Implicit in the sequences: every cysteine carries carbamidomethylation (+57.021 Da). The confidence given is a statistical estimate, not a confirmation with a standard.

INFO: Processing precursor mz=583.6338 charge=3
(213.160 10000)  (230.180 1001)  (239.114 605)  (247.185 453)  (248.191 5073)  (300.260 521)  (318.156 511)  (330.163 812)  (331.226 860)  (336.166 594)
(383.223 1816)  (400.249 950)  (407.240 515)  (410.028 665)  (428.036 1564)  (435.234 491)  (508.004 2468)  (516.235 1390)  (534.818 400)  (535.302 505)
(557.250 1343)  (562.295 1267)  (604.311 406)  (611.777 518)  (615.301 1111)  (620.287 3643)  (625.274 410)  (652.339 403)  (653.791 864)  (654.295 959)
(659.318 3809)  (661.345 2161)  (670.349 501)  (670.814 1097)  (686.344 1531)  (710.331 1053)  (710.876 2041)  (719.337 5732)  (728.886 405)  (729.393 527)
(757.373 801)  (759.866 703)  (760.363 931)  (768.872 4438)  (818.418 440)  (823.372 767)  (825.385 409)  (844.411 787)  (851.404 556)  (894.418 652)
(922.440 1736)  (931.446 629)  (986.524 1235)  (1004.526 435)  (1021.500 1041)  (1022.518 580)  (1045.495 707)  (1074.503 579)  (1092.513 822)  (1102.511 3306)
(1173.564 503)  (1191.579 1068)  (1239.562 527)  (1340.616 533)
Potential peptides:
* LVVPTHGNSSAAVST[Phospho]PK[Label:2H(4)]: favoured
* LVVPTHGNSSAAVS[Phospho]TPK[Label:2H(4)]: outside chance
The fragments leave the site open.
Taxon: Homo sapiens | Observed mass: 1747.880 Da
Peak annotations for the first candidate:
mz,ion
213.160,b2
230.180,y2-H2O
239.114,internal-TH
248.191,y2
318.156,internal-PTH-H2O
331.226,y3-H3PO4
336.166,internal-PTH
435.234,internal-VPTH
516.235,y4
611.777,y12-NH3^2
615.301,y5
620.287,y12^2
652.339,b14-NH3^2
670.349,y14-H3PO4^2
670.814,y13^2
686.344,y6
710.331,y14-H2O^2
719.337,y14^2
757.373,y7
759.866,y15-H2O^2
760.363,y15-NH3^2
768.872,y15^2
818.418,y16^2
844.411,y8
931.446,y9
1004.526,y11-H3PO4
1045.495,y10
1102.511,y11
1239.562,y12
1340.616,y13

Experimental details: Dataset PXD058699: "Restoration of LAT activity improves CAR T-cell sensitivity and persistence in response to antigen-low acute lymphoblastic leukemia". Species sampled: Homo sapiens. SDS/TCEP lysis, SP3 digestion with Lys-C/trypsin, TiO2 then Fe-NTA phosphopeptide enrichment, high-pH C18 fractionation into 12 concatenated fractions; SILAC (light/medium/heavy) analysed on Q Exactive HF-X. Recorded for this sample: strain: Jurkat (CD22BBz CAR clone) co-incubated with NALM6; material: cells; time: 15 min co-incubation; extract: phosphopeptides (TiO2 and Fe-NTA enrichment); fraction: high pH fraction 5. The peptides result from digestion with trypsin. Note that the data were acquired on Q Exactive HF-X with HCD fragmentation.